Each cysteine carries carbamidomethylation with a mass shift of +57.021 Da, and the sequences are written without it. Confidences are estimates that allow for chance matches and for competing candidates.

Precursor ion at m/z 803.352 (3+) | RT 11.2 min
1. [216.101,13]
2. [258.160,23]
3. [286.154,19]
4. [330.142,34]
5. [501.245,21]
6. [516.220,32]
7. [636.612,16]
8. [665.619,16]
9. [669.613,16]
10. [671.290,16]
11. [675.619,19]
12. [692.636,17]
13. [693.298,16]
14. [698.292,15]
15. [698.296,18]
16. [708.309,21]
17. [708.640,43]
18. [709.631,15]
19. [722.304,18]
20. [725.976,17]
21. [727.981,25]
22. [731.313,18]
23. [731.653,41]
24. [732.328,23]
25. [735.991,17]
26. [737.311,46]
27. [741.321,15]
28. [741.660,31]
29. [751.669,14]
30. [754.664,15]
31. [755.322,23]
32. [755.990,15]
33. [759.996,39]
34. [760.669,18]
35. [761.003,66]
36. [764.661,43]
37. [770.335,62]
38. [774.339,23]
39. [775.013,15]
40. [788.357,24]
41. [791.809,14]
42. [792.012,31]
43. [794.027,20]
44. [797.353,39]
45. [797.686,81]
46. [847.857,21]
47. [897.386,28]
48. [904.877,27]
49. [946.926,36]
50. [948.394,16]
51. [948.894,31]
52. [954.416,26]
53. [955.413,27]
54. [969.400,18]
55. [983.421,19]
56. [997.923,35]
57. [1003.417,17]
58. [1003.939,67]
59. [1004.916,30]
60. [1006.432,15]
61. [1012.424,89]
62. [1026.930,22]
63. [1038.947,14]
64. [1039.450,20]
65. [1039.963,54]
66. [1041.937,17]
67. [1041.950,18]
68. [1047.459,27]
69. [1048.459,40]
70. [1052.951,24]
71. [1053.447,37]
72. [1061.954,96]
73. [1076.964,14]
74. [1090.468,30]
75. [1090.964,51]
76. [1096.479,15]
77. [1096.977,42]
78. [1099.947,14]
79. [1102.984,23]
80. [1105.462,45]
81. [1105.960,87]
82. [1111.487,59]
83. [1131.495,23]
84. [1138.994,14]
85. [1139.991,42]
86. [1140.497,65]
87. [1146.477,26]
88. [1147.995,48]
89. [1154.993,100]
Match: no confident match

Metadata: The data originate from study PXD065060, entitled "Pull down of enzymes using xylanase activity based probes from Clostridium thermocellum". Sample organism: Acetivibrio thermocellus DSM 2360. Digestion was done with trypsin. Data were collected on timsTOF HT.